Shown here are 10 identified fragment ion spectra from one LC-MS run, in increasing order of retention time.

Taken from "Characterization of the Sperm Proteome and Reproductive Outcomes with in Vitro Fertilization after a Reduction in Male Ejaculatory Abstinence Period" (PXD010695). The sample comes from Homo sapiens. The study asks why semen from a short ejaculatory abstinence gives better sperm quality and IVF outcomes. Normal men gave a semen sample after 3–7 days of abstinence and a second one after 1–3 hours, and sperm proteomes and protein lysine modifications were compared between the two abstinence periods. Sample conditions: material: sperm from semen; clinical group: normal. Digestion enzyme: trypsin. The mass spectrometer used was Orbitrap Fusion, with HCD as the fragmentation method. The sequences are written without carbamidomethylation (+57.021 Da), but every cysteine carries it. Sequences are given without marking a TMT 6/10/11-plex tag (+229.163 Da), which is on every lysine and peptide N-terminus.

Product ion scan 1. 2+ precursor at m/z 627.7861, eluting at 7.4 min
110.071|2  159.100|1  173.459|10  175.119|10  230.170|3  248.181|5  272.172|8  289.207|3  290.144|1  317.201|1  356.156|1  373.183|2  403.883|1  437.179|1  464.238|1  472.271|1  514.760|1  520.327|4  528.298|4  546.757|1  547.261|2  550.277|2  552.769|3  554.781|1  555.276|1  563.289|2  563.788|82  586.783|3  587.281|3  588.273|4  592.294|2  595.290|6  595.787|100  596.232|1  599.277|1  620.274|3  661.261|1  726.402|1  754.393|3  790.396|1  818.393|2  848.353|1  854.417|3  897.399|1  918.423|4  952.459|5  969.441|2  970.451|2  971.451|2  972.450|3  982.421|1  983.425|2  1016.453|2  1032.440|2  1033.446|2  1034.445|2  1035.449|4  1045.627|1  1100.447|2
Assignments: 175.119 (y1) | 230.170 (cleaved tag) | 289.207 (a1) | 290.144 (y2) | 317.201 (b1) | 373.183 (y3-CH4SO) | 437.179 (y3) | 464.238 (b2) | 528.298 (b3-CH4SO) | 592.294 (b3) | 595.787 (parent-CH4SO^2+) | 599.277 (y5-CH4SO) | 754.393 (b5-CH4SO) | 790.396 (a5) | 818.393 (b5) | 1016.453 (b7-CH4SO)
Peptide matches:
* SM[Oxidation]QPEM[Oxidation]DR (confidence 90%)
Modified residues: oxidation on M2 and oxidation on M6
Molecular formula: C46[13C]4H84N13[15N]O19S2

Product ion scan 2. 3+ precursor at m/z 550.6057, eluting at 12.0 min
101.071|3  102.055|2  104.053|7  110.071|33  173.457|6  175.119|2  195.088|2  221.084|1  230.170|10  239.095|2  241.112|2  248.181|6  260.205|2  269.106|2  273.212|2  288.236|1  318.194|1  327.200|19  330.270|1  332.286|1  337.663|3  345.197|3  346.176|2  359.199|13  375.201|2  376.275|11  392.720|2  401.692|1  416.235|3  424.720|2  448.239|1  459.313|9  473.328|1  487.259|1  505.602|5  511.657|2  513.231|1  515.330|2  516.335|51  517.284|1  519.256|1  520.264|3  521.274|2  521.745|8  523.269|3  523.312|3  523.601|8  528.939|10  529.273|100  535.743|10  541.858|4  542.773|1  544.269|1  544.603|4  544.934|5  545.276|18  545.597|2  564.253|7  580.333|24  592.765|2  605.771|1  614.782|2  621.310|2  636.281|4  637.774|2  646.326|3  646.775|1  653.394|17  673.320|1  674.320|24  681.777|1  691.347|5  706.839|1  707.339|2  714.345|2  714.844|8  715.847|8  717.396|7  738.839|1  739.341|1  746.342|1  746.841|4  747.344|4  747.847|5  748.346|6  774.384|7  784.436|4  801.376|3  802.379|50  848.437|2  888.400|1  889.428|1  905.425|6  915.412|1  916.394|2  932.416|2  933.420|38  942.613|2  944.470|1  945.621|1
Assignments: 101.071 (imm. Q) | 102.055 (imm. E) | 104.053 (imm. M) | 110.071 (imm. H) | 195.088 (int HG) | 230.170 (cleaved tag) | 241.112 (int MH-CO) | 269.106 (int MH) | 327.200 (y4-CH4SO^2+) | 345.197 (b1) | 359.199 (y4^2+) | 376.275 (y1) | 392.720 (y5-CH4SO^2+) | 416.235 (b2) | 424.720 (y5^2+) | 459.313 (y2-CH4SO) | 516.335 (y3-CH4SO) | 517.284 (a3) | 523.312 (y2) | 529.273 (parent-CH4SO^3+) | 535.743 (b7^2+) | 544.269 (y7-H2O^2+) | 544.603 (parent-H2O^3+) | 544.934 (parent-NH3^3+) | 545.276 (b3) | 564.253 (b8^2+) | 580.333 (y3) | 637.774 (b9^2+) | 646.326 (a4) | 653.394 (y4-CH4SO) | 674.320 (b4) | 717.396 (y4) | 774.384 (a5) | 784.436 (y5-CH4SO) | 802.379 (b5) | 848.437 (y5) | 905.425 (a6) | 915.412 (b6-H2O) | 916.394 (b6-NH3) | 933.420 (b6)
Peptide matches:
* DAEEQMHGM[Oxidation]K (confidence 99%)
Modified residues: oxidation on M9
Molecular formula: C62[13C]8H114N16[15N]2O23S2

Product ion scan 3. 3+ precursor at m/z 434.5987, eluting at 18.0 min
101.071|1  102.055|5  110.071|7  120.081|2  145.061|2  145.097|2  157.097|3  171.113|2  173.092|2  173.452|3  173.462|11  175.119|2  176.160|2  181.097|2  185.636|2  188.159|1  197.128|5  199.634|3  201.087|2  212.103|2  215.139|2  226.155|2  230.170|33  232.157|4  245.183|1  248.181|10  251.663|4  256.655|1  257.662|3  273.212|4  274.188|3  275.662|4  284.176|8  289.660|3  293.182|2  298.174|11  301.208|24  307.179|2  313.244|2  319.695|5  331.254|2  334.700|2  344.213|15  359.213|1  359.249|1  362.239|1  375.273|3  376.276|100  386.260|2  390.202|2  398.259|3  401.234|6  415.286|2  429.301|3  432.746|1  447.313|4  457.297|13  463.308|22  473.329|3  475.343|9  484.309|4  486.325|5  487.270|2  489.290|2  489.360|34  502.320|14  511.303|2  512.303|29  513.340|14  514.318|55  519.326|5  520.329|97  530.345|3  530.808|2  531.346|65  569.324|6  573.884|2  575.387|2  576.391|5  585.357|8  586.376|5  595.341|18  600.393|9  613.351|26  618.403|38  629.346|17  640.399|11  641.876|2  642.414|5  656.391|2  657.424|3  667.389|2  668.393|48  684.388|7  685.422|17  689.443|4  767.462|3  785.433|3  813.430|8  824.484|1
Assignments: 102.055 (imm. E) | 230.170 (cleaved tag) | 245.183 (y2^2+) | 273.212 (a1) | 301.208 (b1) | 359.249 (y1-NH3) | 376.276 (y1) | 398.259 (b2) | 484.309 (a3) | 489.360 (y2) | 512.303 (b3) | 585.357 (a4) | 595.341 (b4-H2O) | 600.393 (y3-H2O) | 613.351 (b4) | 618.403 (y3) | 656.391 (a5) | 684.388 (b5) | 689.443 (y4) | 785.433 (a6) | 813.430 (b6)
Peptide matches:
* APNTAELK (confidence 99%)
Modified residues: only the fixed ones
Molecular formula: C52[13C]8H102N12[15N]2O17

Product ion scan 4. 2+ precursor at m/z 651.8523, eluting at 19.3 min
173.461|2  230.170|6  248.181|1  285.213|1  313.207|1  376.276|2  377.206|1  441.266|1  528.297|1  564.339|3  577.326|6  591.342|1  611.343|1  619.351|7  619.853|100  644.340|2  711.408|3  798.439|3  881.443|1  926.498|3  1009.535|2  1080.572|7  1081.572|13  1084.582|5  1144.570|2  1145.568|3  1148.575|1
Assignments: 230.170 (cleaved tag) | 376.276 (y1) | 377.206 (b1) | 441.266 (b2-CH4SO) | 528.297 (b3-CH4SO) | 564.339 (y3) | 619.853 (parent-CH4SO^2+) | 711.408 (y4) | 798.439 (y5) | 926.498 (y6)
Peptide matches:
* M[Oxidation]QSFGMK (confidence 90%)
Modified residues: oxidation on M1
Molecular formula: C51[13C]8H97N11[15N]2O15S2

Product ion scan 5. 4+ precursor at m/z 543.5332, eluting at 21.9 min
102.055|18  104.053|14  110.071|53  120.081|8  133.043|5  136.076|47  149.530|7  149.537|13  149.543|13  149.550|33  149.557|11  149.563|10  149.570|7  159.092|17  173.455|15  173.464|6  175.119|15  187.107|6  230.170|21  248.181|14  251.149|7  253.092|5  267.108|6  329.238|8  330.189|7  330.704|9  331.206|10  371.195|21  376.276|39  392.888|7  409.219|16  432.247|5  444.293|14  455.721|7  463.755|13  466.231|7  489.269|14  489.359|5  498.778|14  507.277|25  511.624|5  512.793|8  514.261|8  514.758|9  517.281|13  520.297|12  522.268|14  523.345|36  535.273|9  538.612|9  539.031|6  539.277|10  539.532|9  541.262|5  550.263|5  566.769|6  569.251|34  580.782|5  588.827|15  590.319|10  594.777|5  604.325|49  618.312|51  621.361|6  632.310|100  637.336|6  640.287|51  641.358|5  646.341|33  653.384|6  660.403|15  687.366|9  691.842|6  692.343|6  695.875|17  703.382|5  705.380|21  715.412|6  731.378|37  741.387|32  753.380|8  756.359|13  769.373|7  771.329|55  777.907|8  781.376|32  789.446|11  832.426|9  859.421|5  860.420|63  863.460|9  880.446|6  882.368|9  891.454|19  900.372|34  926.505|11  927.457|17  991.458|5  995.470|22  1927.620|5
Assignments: 102.055 (imm. E) | 110.071 (imm. H) | 120.081 (imm. F) | 133.043 (imm. C(cam)) | 136.076 (imm. Y) | 230.170 (cleaved tag) | 329.238 (b1) | 330.704 (y3^2+) | 376.276 (y1) | 392.888 (y7^3+) | 463.755 (y5^2+) | 489.269 (b2) | 520.297 (y6^2+) | 523.345 (y2) | 539.031 (parent-H2O^4+) | 539.277 (parent-NH3^4+) | 539.532 (parent-NH3^4+ isotope) | 550.263 (b11^3+) | 566.769 (b7^2+) | 588.827 (y7^2+) | 590.319 (a3) | 618.312 (b3) | 637.336 (y8-H2O^2+) | 646.341 (y8^2+) | 660.403 (y3) | 687.366 (y9-NH3^2+) | 691.842 (b9^2+) | 692.343 (b9^2+ isotope) | 695.875 (y9^2+) | 753.380 (a4) | 756.359 (b10^2+) | 781.376 (b4) | 789.446 (y4) | 880.446 (b5) | 926.505 (y5) | 995.470 (b6)
Peptide matches:
* VCEYVDHLHEHFK (confidence 99%)
Modified residues: only the fixed ones
Molecular formula: C93[13C]8H149N23[15N]2O26S

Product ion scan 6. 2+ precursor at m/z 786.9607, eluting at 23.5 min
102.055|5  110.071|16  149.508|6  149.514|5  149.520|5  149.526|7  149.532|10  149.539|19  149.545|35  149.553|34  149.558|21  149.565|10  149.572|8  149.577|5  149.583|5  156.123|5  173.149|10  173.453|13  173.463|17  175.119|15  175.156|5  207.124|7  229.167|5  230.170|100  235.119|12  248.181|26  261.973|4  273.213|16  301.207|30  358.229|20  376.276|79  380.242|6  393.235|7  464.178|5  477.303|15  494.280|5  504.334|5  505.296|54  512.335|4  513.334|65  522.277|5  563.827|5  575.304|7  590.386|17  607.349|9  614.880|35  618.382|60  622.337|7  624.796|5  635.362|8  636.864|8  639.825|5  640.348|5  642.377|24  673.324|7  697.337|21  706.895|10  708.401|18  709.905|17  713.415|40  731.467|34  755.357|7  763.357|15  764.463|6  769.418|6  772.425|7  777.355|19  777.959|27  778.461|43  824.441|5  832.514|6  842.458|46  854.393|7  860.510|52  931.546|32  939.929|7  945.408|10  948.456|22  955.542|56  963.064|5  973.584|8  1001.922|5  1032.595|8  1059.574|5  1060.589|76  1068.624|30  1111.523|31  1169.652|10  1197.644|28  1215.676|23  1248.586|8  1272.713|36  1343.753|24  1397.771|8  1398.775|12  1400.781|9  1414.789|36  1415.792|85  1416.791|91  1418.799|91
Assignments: 102.055 (imm. E) | 110.071 (imm. H) | 230.170 (cleaved tag) | 273.213 (a1) | 301.207 (b1) | 358.229 (b2) | 376.276 (y1) | 477.303 (a3) | 505.296 (b3) | 513.334 (y2) | 590.386 (a4) | 618.382 (b4) | 636.864 (y9^2+) | 642.377 (y3) | 713.415 (y4) | 731.467 (b5) | 777.959 (parent-H2O^2+) | 778.461 (parent-H2O^2+ isotope) | 824.441 (y5-H2O) | 832.514 (a6) | 842.458 (y5) | 860.510 (b6) | 931.546 (b7) | 955.542 (y6) | 1032.595 (a8) | 1060.589 (b8) | 1068.624 (y7) | 1169.652 (a9) | 1197.644 (b9) | 1272.713 (y9)
Peptide matches:
* AGFIIEAEHK (confidence 99%)
Modified residues: only the fixed ones
Molecular formula: C67[13C]8H119N15[15N]2O19

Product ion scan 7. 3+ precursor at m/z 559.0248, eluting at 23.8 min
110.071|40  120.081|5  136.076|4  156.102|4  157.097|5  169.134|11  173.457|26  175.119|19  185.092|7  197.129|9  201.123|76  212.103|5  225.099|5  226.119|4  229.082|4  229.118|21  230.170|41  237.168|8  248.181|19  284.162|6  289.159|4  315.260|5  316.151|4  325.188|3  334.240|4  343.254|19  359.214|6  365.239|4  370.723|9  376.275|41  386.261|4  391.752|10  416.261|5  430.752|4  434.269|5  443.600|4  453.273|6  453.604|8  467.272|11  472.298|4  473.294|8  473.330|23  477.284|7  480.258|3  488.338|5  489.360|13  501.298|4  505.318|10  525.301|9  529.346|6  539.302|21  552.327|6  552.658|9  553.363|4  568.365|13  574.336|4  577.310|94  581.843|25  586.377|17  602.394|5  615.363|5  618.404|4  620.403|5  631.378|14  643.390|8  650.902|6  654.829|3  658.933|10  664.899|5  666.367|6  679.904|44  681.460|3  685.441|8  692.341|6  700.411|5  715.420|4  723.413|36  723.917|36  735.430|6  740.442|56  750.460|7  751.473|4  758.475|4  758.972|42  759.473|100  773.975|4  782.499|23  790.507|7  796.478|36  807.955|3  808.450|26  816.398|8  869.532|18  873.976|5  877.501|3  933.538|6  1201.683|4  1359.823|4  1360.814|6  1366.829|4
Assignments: 230.170 (cleaved tag) | 359.214 (b1) | 376.275 (y1) | 472.298 (b2) | 488.338 (y4^2+) | 505.318 (y2) | 553.363 (b3-H2O) | 602.394 (y6^2+) | 618.404 (y3) | 658.933 (y7^2+) | 700.411 (b4)
Peptide matches:
* ELVEKLEK (confidence 85%)
* ELEVKELK (confidence 5%)
Another sequence also explains some of the peaks.
Modified residues: only the fixed ones
Molecular formula: C68[13C]12H138N13[15N]3O21
Another precursor seems to contribute: LPQLDHPNLIQR, charge 3, m/z 558.33; its peaks: 175.119 (y1) | 416.261 (y3) | 529.346 (y4) | 568.365 (b3) | 643.390 (y5) | 740.442 (y6) | 796.478 (b5) | 877.501 (y7) | 933.538 (b6)

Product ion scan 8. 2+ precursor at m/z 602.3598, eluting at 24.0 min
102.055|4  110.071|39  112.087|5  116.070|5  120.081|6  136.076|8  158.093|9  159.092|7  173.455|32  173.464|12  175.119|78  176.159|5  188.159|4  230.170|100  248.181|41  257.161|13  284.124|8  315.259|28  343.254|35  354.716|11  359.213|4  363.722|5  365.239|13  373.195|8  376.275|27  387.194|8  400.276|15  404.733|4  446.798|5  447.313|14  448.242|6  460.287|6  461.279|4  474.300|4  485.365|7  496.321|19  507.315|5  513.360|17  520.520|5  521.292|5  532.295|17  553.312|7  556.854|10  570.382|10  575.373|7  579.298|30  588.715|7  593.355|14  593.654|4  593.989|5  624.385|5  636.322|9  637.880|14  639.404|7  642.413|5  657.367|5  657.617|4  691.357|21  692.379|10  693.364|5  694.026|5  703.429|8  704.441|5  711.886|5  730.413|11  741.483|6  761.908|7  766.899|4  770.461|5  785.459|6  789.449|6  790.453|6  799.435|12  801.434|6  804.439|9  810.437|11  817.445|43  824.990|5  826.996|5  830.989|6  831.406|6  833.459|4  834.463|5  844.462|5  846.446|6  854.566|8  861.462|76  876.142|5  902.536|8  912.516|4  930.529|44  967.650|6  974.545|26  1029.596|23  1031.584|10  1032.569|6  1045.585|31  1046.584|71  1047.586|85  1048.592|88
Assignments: 112.087 (imm. R-NH3) | 158.093 (y1-NH3) | 175.119 (y1) | 230.170 (cleaved tag) | 257.161 (y2-NH3) | 315.259 (a1) | 343.254 (b1) | 400.276 (b2) | 474.300 (y4) | 485.365 (a3) | 513.360 (b3) | 570.382 (b4) | 593.355 (parent-H2O^2+) | 691.357 (y6) | 730.413 (b5) | 789.449 (a6) | 799.435 (b6-H2O) | 804.439 (y7) | 817.445 (b6) | 861.462 (y8) | 902.536 (a7) | 912.516 (b7-H2O) | 930.529 (b7) | 1029.596 (b8)
Peptide matches:
* IGIGCSLVR (confidence 99%)
Modified residues: only the fixed ones
Molecular formula: C49[13C]4H95N14[15N]O14S

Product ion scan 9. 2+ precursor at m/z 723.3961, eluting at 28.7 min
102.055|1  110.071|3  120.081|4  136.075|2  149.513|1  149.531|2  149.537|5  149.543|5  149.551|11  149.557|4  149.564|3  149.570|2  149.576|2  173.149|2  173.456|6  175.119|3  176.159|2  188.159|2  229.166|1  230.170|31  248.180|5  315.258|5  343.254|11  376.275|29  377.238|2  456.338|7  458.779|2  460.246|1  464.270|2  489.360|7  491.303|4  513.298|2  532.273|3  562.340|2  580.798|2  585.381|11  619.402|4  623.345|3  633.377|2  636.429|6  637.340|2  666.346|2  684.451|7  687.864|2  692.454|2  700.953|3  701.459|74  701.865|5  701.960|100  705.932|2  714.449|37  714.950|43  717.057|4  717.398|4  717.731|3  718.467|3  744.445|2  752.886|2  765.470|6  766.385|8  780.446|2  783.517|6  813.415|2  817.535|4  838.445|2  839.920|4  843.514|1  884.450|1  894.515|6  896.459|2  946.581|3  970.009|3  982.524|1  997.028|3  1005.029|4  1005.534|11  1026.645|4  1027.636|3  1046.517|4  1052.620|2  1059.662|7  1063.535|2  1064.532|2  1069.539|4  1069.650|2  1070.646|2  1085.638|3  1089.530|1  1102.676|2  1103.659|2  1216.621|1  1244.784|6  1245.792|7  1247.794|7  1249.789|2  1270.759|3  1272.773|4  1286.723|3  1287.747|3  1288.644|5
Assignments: 102.055 (imm. E) | 120.081 (imm. F) | 230.170 (cleaved tag) | 376.275 (y1) | 377.238 (b1) | 464.270 (b2) | 633.377 (y3) | 666.346 (b4) | 780.446 (y4) | 813.415 (b5) | 982.524 (y6) | 1069.539 (y7)
Peptide matches:
* FSAMFQEK (confidence 90%)
Modified residues: only the fixed ones
Molecular formula: C61[13C]8H106N12[15N]2O17S
Another precursor seems to contribute: GSRPYESGPLEEFLK, charge 3, m/z 723.07; its peaks: 489.360 (y2) | 636.429 (y3) | 765.470 (y4) | 894.515 (y5) | 1063.535 (b8)

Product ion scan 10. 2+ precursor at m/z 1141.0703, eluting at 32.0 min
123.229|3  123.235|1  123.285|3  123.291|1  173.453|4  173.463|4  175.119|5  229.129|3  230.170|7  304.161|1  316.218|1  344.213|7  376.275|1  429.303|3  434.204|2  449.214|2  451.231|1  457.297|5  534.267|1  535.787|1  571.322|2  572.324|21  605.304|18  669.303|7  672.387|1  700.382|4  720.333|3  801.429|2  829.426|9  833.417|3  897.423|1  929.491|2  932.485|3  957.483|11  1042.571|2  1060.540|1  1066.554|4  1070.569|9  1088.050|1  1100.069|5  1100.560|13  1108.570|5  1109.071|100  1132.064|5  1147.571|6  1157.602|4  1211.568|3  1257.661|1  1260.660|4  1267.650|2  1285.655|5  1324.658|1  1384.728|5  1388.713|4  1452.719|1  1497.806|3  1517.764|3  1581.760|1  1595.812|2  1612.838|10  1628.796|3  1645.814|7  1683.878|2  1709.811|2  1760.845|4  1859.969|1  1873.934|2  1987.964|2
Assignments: 175.119 (y1) | 230.170 (cleaved tag) | 304.161 (y2) | 316.218 (a1) | 344.213 (b1) | 429.303 (a2) | 434.204 (y3-NH3) | 451.231 (y3) | 457.297 (b2) | 534.267 (y4-CH4SO) | 572.324 (b3) | 605.304 (y5-CH4SO) | 669.303 (y5) | 672.387 (a4) | 700.382 (b4) | 720.333 (y6-CH4SO) | 801.429 (a5) | 829.426 (b5) | 833.417 (y7-CH4SO) | 929.491 (a6) | 932.485 (y8-CH4SO) | 957.483 (b6) | 1042.571 (a7) | 1060.540 (y9-CH4SO) | 1070.569 (b7) | 1109.071 (parent-CH4SO^2+) | 1132.064 (parent-H2O^2+) | 1147.571 (y10-CH4SO) | 1157.602 (b8) | 1211.568 (y10) | 1257.661 (a9) | 1260.660 (y11-CH4SO) | 1267.650 (b9-H2O) | 1285.655 (b9) | 1324.658 (y11) | 1384.728 (b10) | 1388.713 (y12-CH4SO) | 1452.719 (y12) | 1497.806 (b11) | 1517.764 (y13-CH4SO) | 1581.760 (y13) | 1595.812 (b12-NH3) | 1612.838 (b12) | 1645.814 (y14-CH4SO) | 1683.878 (b13) | 1709.811 (y14) | 1760.845 (y15-CH4SO) | 1873.934 (y16-CH4SO)
Peptide matches:
* NLDQEQLSQVLDAM[Oxidation]FER (confidence 99%)
Modified residues: oxidation on M14
Molecular formula: C94[13C]4H158N25[15N]O34S